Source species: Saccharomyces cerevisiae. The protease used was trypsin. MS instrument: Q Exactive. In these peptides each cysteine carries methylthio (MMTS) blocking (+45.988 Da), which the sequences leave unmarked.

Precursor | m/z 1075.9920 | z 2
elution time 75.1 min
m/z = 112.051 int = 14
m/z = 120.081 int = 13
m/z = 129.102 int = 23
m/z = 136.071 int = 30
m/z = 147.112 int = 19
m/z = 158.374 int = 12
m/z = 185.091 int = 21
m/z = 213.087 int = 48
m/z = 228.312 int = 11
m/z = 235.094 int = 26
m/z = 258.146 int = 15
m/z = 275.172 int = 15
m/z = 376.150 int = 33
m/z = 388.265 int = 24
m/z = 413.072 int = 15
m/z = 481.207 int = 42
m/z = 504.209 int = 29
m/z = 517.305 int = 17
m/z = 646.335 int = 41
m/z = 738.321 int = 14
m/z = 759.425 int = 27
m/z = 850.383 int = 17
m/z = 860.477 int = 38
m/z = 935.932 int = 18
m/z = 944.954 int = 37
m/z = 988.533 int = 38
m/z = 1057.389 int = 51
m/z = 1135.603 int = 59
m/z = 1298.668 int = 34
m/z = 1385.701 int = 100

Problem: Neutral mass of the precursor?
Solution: Evaluating 2 × (m/z − 1.00728) gives 2149.969 Da.

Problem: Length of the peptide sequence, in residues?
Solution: It contains 17 residues.

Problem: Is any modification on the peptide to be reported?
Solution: Nope.

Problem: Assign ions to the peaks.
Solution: 147.112 -> y1 +K, 275.172 -> y2 +Q, 517.305 -> y4 +EL, 646.335 -> y5 +E, 759.425 -> y6 +I, 860.477 -> y7 +T, 988.533 -> y8 +Q, 1135.603 -> y9 +F, 1298.668 -> y10 +Y, 1385.701 -> y11 +S, 944.954 -> y15^2+, 129.102 -> y1-18, 258.146 -> y2-17, 235.094 -> a2, 185.091 -> int. PD-28, 213.087 -> int. PD, 376.150 -> int. PDY, 504.209 -> int. PDYQ, 120.081 -> imm. F

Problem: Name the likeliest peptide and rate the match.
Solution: LCPDYQSYFQTIEELQK
Confidence: 99%